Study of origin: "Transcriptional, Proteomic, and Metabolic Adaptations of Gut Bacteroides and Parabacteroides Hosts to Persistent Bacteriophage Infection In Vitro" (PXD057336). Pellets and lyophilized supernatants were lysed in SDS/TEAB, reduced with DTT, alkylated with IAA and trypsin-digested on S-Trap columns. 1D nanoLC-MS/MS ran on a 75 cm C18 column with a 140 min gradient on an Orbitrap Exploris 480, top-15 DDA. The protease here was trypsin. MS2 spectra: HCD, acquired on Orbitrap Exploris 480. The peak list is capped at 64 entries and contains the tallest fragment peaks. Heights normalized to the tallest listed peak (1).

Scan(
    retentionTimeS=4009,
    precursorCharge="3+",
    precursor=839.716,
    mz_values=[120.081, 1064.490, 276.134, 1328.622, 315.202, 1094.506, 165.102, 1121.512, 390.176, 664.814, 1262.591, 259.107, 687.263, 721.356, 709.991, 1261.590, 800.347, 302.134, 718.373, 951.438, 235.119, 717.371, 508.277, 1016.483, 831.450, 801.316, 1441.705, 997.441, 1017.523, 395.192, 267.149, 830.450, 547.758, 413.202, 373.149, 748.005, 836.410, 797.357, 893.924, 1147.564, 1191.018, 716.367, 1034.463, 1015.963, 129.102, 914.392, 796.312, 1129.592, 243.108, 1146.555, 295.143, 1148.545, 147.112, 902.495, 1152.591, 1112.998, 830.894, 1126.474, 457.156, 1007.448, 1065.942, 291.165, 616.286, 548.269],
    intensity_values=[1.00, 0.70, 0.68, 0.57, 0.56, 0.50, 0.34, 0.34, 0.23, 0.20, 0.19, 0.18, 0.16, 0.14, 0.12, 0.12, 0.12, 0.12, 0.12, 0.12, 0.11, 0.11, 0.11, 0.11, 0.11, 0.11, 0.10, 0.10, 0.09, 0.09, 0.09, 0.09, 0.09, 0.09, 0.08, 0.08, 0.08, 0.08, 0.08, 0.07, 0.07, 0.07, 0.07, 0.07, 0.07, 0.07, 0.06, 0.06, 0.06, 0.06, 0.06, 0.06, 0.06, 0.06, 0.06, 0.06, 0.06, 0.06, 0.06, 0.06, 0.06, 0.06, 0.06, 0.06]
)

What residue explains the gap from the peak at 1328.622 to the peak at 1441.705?
gap=113.083; residue=leucine or isoleucine (L/I); residue mass=113.084

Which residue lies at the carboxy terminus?
Lysine (K).

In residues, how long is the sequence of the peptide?
24 amino acid residues.

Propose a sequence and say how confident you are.
FQNPEDDMVIPHPAEGGGATYGSK
P(correct): 99%

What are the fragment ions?
120.081	Imm-F
129.102	y1-H2O
147.112	y1
235.119	internal PH
243.108	internal QN
259.107	b2-NH3
276.134	b2
291.165	y3
373.149	b3-NH3
390.176	b3
457.156	internal PEDD
547.758	y12++
616.286	y13++
664.814	y14++
687.263	internal PEDDMV
709.991	y21+++
721.356	y15++
748.005	y22+++
836.410	y17++
893.924	y18++
951.438	y19++
1007.448	y20-NH3++
1015.963	y20++
1064.490	y21++
1094.506	y12
1112.998	y22-NH3++
1121.512	y22++
1328.622	y14
1441.705	y15